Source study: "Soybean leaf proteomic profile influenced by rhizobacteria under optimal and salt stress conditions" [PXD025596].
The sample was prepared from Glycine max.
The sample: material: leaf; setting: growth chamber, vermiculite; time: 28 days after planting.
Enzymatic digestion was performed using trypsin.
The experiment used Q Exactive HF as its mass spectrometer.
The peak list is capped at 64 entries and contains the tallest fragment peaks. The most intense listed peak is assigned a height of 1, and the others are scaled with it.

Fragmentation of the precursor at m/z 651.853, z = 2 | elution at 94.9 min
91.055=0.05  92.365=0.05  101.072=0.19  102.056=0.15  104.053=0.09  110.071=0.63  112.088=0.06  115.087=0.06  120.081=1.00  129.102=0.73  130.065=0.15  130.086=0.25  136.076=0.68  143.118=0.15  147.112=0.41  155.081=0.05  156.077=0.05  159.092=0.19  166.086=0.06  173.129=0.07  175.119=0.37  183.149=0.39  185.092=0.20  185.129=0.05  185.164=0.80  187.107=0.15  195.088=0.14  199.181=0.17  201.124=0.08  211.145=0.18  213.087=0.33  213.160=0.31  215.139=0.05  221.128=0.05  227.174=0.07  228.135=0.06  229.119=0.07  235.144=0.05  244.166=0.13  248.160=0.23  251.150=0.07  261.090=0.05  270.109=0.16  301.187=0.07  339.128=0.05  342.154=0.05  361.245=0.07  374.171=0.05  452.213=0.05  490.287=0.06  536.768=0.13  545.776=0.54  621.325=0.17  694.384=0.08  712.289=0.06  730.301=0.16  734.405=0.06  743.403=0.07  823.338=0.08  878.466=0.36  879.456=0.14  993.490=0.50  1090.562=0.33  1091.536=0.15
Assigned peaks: 102.056 is immonium E | 104.053 is immonium M | 129.102 is y(1)-H2O | 130.086 is y(1)-NH3 | 147.112 is y(1) | 185.164 is a(2) | 213.160 is b(2) | 248.160 is y(2) | 270.109 is internal PDG | 361.245 is y(3) | 490.287 is y(4) | 536.768 is y(10)-H2O²⁺ | 545.776 is y(10)²⁺ | 621.325 is y(5) | 734.405 is y(6) | 878.466 is y(8) | 993.490 is y(9)
Rank 1: VLPDGSLMEITK
Match confidence: 0.99
Other candidates: -
PTMs: none
Theoretical neutral mass: 1301.6901 Da
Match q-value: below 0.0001
Measured neutral mass: 1301.691 Da